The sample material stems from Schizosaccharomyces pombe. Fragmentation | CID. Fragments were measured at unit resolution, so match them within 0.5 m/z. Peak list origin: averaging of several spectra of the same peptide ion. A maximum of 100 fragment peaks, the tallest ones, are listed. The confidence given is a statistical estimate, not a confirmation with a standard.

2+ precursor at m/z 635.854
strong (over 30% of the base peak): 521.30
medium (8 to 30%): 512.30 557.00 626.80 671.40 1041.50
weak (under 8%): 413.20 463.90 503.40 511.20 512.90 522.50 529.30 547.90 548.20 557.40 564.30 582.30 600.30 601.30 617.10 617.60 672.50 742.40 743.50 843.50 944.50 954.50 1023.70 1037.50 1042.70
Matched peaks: 521.30 -> y11^2, 557.00 -> y12^2, 671.40 -> y7, 626.80 -> precursor-H2O^2, 512.30 -> y11-H2O^2 or b6-NH3, 1041.50 -> y11, 742.40 -> y8, 600.30 -> b7, 547.90 -> y12-H2O^2, 843.50 -> y9, 529.30 -> b6, 582.30 -> b7-H2O, 1042.70 -> y11 isotope, 557.40 -> y6-NH3, 944.50 -> y10, 672.50 -> y7 isotope, 1037.50 -> b12, 743.50 -> y8 isotope, 511.20 -> b6-H2O, 601.30 -> b7 isotope
Putative peptide: SAAPTTAPVAAVSK
ID confidence: confident, 99%
Mods: none
Calculated monoisotopic mass: 1269.6929 Da
Explained intensity: 88%
Stretches of unproven order: S1-A2, P8-V12, S13-K14